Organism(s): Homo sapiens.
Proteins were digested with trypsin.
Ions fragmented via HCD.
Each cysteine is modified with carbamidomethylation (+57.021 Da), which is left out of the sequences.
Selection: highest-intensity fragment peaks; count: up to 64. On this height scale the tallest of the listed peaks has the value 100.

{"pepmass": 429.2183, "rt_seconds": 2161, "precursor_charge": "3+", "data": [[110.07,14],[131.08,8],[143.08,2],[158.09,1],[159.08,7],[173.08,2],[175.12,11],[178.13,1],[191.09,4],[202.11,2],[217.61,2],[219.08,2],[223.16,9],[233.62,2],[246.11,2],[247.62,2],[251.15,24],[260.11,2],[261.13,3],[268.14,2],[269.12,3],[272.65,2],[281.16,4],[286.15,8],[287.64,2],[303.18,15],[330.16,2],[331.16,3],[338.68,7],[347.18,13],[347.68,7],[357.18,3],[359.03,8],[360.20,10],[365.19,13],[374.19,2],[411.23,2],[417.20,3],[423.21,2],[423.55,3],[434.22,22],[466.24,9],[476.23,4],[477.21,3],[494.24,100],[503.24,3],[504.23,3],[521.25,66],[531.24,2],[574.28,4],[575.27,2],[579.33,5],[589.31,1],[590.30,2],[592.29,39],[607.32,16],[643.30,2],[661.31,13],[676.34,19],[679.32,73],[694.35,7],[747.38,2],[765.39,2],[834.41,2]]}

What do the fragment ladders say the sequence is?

A neutral mass of 1284.633 Da follows from the precursor at m/z 429.2183 with charge 3+.

The y series goes from the C-terminus, and its starting value is water plus a proton (19.018):
y1 175.12: +156.10 = R
y2 303.18: +128.06 = Q
y3 434.22: +131.04 = M
y4 521.25: +87.03 = S
y5 592.29: +71.04 = A
y6 679.32: +87.03 = S
Delta mass, final y ion to intact peptide (MH+): 606.32 = unidentified residues

Start at 1.007 (a proton) and follow the b series from the N-terminus:
b2 251.15: +250.14 = possibly H + L/I
b3 365.19: +114.04 = N
b4 494.24: +129.05 = E
b5 607.32: +113.08 = L/I
b6 694.35: +87.03 = S
b7 765.39: +71.04 = A

Combined: [250.14]NELSASMQR. These steps give only the mass of each gap. L = Leu or Ile.

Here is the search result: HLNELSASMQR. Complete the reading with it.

HL weighs 250.143, for the gap of 250.14.
Peptide mass: 1284.624 Da (calculated).

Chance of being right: 0.99
Annotated peaks: 110.07 immonium H; 131.08 int(SA-CO); 158.09 y1-NH3; 159.08 int(SA); 175.12 y1; 191.09 int(SM-CO); 217.61 y3 2+; 219.08 int(SM); 223.16 a2; 246.11 int(SAS); 247.62 b4 2+; 251.15 b2; 260.11 int(MQ); 261.13 y4 2+; 286.15 y2-NH3; 287.64 y5-H2O 2+; 303.18 y2; 331.16 y6-H2O 2+; 338.68 b6-H2O 2+; 347.18 b3-H2O; 347.68 b6 2+; 357.18 int(LNE); 365.19 b3; 374.19 b7-H2O 2+; 423.21 precursor-H2O 3+; 423.55 precursor-H2O 3+ iso1; 434.22 y3; 466.24 a4; 476.23 b4-H2O; 477.21 b4-NH3; 494.24 b4; 503.24 y4-H2O; 504.23 y4-NH3; 521.25 y4; 574.28 y5-H2O; 579.33 a5; 589.31 b5-H2O; 590.30 b5-NH3; 592.29 y5; 607.32 b5; 661.31 y6-H2O; 676.34 b6-H2O; 679.32 y6; 694.35 b6; 747.38 b7-H2O; 765.39 b7; 834.41 b8-H2O